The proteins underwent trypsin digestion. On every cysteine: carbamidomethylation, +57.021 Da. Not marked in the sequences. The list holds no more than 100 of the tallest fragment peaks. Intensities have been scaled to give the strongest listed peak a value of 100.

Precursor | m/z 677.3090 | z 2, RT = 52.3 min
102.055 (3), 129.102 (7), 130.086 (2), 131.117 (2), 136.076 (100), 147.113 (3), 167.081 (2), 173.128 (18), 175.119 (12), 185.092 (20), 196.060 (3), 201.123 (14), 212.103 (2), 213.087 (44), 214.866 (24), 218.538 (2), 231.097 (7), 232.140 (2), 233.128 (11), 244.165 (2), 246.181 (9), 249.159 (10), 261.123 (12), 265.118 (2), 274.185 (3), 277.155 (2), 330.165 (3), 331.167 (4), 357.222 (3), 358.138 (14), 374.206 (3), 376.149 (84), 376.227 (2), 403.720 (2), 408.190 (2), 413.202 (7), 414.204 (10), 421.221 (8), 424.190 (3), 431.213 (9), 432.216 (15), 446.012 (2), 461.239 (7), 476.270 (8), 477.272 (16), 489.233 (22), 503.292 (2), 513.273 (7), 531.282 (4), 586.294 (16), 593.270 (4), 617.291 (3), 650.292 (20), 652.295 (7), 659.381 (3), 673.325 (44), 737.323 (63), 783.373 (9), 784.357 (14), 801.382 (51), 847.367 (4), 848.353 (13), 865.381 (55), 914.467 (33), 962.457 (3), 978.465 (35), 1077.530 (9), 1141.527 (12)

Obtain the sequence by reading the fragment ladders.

The precursor, m/z 677.3090 with charge state 2+, has neutral mass 1352.603 Da.

y ladder, read from the C-terminal end, beginning with water plus a proton (19.018):
y1 175.119: +156.101 = R
y2 274.185: +99.066 = V
y3 421.221: +147.036 = M(+15.99)
y5 593.270: +172.049 = maybe D + G; order not shown
y6 650.292: +57.022 = G
y7 737.323: +87.031 = S
y8 865.381: +128.058 = Q
y9 978.465: +113.084 = L/I
y10 1141.527: +163.062 = Y
Step from the final y ion to the whole peptide (MH+): 212.08 = maybe D + P; order not shown

From the N-terminus, the b series, with one proton (1.007) as its origin:
b2 213.087: +212.080 = maybe D + P; order not shown
b3 376.149: +163.062 = Y
b4 489.233: +113.084 = L/I
b5 617.291: +128.058 = Q

These steps get as far as [212.080 Da]YLQSG[172.049 Da]M(ox)VR, leaving the gaps open. Leu and Ile weigh the same, so both are written L.

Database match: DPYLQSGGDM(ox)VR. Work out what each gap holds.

Gap 212.080 -> DP (212.080)
Gap 172.049 -> GD (172.048)
Calculated mass 1352.603 Da; observed 1352.603 Da.

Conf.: 99%
Fragment matches: {"immonium Y": 136.076, "y1": 175.119, "a2": 185.092, "b2": 213.087, "internal PY-CO": 233.128, "internal YL-CO": 249.159, "internal PY": 261.123, "y2": 274.185, "internal YL": 277.155, "y3-CH4SO": 357.222, "b3-H2O": 358.138, "internal PYL": 374.206, "b3": 376.149, "y3": 421.221, "y8-H2O++": 424.190, "a4": 461.239, "b4": 489.233, "y6-CH4SO": 586.294, "y5": 593.270, "b5": 617.291, "y6": 650.292, "y7-CH4SO": 673.325, "y7": 737.323, "y8-CH4SO": 801.382, "y8-H2O": 847.367, "y8-NH3": 848.353, "y8": 865.381, "y9-CH4SO": 914.467, "y9": 978.465, "y10-CH4SO": 1077.530, "y10": 1141.527}